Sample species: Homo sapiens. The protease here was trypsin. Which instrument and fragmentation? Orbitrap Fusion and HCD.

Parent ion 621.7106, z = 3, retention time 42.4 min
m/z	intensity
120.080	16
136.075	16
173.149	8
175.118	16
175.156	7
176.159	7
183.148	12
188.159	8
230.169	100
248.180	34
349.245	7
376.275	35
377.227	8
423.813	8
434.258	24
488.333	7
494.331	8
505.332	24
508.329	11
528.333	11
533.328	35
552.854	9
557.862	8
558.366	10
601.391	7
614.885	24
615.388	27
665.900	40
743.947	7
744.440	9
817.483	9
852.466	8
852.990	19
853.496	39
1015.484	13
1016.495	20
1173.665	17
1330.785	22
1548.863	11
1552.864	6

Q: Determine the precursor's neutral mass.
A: 1862.110 Da. Working: subtract the proton mass 1.00728 from the m/z, then multiply by 3.

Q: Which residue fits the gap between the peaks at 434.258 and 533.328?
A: The gap comes to 99.070. The residue that fits is valine (V), residue mass 99.068.

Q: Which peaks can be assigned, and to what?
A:
376.28 → y1 +K[+229.1629]
423.81 → y3++ +IK[+229.1629]
488.33 → y4++ +E
552.85 → y5++ +E
1330.79 → y7 +PE
665.90 → y7++
743.95 → y9++ +GV
434.26 → b2 +[+229.1629]-FG
533.33 → b3 +V
349.25 → a1
505.33 → a3
120.08 → immonium F
230.17 → intact tag

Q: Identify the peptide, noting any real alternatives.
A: [+229.1629]-FGVPEEEIK[+229.1629]K[+229.1629]
Match probability: 0.99
Other candidates: n/a

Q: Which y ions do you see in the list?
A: y1, y3, y4, y5, y7 and y9.

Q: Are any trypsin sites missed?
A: Missed cleavages: 1; C-terminal to K9.